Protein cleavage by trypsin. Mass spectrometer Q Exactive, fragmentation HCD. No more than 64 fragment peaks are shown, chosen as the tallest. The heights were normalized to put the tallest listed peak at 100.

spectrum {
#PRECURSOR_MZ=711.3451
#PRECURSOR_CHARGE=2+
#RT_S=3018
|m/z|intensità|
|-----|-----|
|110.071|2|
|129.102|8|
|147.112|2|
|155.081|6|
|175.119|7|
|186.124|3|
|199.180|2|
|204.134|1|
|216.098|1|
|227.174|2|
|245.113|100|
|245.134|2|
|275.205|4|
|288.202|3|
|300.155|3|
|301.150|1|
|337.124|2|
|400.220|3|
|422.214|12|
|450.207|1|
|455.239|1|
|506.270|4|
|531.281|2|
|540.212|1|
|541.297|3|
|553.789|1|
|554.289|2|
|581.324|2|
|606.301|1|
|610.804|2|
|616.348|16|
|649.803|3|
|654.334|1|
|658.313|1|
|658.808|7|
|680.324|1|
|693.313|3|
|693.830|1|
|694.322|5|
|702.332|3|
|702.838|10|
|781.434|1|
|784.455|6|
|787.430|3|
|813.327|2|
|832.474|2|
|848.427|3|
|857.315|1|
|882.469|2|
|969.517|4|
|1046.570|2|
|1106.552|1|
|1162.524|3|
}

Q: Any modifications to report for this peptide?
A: None.

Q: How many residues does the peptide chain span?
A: 12 residues in total.

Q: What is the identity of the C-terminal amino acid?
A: Residue: arginine (R).

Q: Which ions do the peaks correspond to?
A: 110.071 is H immonium, 175.119 is y1, 450.207 is b8-NH3 2+, 506.270 is y4, 540.212 is b5, 553.789 is y9 2+, 610.804 is y10 2+, 654.334 is y11 2+, 702.332 is parent-H2O 2+, 702.838 is parent-NH3 2+, 781.434 is y6, 882.469 is y7, 969.517 is y8, 1106.552 is y9

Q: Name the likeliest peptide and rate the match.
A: NSNHSTFKPYAR (prob. 90%)

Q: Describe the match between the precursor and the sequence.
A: Referenced to the computed m/z of 711.3497, the error is -6.4 ppm.

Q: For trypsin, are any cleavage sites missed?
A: No.

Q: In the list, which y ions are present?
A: y1, y4, y6, y7, y8, y9, y10 and y11.